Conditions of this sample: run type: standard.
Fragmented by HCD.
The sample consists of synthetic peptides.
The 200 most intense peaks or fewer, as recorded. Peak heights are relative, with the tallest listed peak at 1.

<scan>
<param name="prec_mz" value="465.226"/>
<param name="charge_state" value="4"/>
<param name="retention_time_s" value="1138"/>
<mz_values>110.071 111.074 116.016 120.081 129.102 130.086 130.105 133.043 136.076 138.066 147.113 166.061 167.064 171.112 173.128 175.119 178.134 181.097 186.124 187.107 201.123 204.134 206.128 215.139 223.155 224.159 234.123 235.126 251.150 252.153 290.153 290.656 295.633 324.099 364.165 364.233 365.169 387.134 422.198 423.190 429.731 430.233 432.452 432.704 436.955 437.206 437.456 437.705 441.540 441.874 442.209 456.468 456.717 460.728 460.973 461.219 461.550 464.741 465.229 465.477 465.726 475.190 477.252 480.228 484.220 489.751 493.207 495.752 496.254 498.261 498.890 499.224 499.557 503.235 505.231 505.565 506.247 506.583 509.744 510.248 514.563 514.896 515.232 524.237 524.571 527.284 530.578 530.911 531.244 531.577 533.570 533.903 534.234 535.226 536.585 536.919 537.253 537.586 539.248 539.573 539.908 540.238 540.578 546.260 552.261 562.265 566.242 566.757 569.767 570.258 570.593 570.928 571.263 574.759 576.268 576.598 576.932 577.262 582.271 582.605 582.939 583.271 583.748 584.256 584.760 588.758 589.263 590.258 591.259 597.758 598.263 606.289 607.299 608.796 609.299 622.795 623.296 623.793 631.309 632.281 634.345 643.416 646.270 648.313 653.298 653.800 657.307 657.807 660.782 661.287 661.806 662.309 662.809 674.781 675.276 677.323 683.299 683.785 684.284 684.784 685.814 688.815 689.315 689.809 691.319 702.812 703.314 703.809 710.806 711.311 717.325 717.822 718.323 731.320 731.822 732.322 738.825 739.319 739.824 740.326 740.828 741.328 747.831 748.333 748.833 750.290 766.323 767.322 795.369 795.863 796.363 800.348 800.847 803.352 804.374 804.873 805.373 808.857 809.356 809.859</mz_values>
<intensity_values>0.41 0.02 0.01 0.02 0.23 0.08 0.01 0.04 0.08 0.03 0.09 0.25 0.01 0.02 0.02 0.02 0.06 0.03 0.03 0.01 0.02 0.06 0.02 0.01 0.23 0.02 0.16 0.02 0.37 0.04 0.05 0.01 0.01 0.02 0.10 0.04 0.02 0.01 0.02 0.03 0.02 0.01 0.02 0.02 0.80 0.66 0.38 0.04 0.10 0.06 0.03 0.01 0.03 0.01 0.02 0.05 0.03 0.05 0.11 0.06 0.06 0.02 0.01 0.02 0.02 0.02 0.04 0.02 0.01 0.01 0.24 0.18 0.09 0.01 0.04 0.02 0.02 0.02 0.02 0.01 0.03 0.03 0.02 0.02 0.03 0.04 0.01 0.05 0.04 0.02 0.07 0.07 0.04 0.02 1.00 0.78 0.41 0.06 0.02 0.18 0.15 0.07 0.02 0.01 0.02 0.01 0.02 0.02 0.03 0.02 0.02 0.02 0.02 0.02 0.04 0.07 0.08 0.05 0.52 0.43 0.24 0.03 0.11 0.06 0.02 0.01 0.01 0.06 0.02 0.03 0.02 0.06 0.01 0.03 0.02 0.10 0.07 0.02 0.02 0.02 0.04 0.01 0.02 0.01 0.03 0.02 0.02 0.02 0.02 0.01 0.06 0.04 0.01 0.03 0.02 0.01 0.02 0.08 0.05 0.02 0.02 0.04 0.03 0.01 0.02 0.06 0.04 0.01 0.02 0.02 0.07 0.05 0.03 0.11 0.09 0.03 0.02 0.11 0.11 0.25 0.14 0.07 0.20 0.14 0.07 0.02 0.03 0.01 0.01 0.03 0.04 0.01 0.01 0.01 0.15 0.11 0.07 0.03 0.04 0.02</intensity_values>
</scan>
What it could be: {"IHLGDRPYRC[Carbamidomethyl]PEC[Carbamidomethyl]GK": "confident, 99%"}
Chemical formula: C78H124N26O23S2 | Theoretical neutral mass: 1856.8774 Da | Matched intensity: 66%
Fragment ions:
147.113	y1
204.134	y2
364.165	y3
493.207	y4
590.258	y5
295.633	y5²⁺
750.290	y6
535.226	y8²⁺
661.806	y10²⁺
441.540	y10³⁺
747.831	y12²⁺
498.890	y12³⁺
804.374	y13²⁺
536.585	y13³⁺
582.271	y14³⁺
436.955	y14⁴⁺
251.150	b2
364.233	b3
552.261	b13³⁺
129.102	y1-H2O
130.086	y1-NH3
186.124	y2-H2O
187.107	y2-NH3
653.298	y10-NH3²⁺
710.806	y11-NH3²⁺
738.825	y12-H2O²⁺
739.319	y12-NH3²⁺
795.369	y13-H2O²⁺
795.863	y13-NH3²⁺
223.155	a2
460.728	parent-H2O⁴⁺
460.973	parent-NH3⁴⁺
465.229	parent⁴⁺
171.112	internal LG
387.134	internal C[Carbamidomethyl]PE
803.352	internal PYRC[Carbamidomethyl]PE
110.071	imm. H
133.043	imm. C(cam)
136.076	imm. Y
111.074	imm. H 13C
130.105	y1-H2O 13C
224.159	a2 13C
252.153	b2 13C
365.169	y3 13C
437.206	y14⁴⁺ 13C
437.456	y14⁴⁺ 13C2
437.705	y14⁴⁺ 13C3
441.874	y10³⁺ 13C
442.209	y10³⁺ 13C2
465.477	parent⁴⁺ 13C
465.726	parent⁴⁺ 13C2
499.224	y12³⁺ 13C
499.557	y12³⁺ 13C2
536.919	y13³⁺ 13C
537.253	y13³⁺ 13C2
537.586	y13³⁺ 13C3
582.605	y14³⁺ 13C
582.939	y14³⁺ 13C2
583.271	y14³⁺ 13C3
591.259	y5 13C
653.800	y10-NH3²⁺ 13C
662.309	y10²⁺ 13C
662.809	y10²⁺ 13C2
711.311	y11-NH3²⁺ 13C
739.824	y12-NH3²⁺ 13C
748.333	y12²⁺ 13C
748.833	y12²⁺ 13C2
796.363	y13-NH3²⁺ 13C
804.873	y13²⁺ 13C
805.373	y13²⁺ 13C2